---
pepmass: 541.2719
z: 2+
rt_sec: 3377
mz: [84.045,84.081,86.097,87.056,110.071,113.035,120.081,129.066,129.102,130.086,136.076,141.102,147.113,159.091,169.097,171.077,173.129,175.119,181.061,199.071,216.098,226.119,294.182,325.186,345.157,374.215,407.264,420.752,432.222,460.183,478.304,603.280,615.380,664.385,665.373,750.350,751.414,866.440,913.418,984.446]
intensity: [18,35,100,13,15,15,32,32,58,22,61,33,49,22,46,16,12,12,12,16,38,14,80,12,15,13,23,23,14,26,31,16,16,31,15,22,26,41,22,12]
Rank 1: TNDSWAIFK (highly likely, 95%); or TNDSWALFK (less likely, 5%)
The I/L forms fit the peaks equally well.
Elemental formula: C50H72N12O15
Monoisotopic mass: 1080.5240 Da
Mass error: +4.8 ppm
Share of listed intensity explained: 59%
Backbone bonds with an ion: 7 of 8
Stretches of unproven order: T1-N2
Labelled peaks for the leading candidate: {"imm(L/I)": 86.10, "y2": 294.18, "y1-H2O": 129.10, "y1": 147.11, "y7": 866.44, "b2": 216.10, "imm(K-NH3)": 84.08, "imm(F)": 120.08, "y5": 664.39, "y4": 478.30, "int(DSWA)": 460.18, "y6": 751.41, "y3": 407.26, "y1-NH3": 130.09, "imm(W)": 159.09, "b2-NH3": 199.07, "int(SWA)": 345.16, "imm(N)": 87.06}

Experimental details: The sample was sourced from Maribacter sp. MAR_2009_72. Experimental condition: strain: MAR_2009_72 (DSM 29384); material: cells; medium: HaHa_100V with 0.3 g/L casamino acids; treatment: galactose; dose: 2 g/L; time: harvest at OD600 0.25. Protein digestion was performed with trypsin. Run on Q Exactive HF, fragmented with HCD.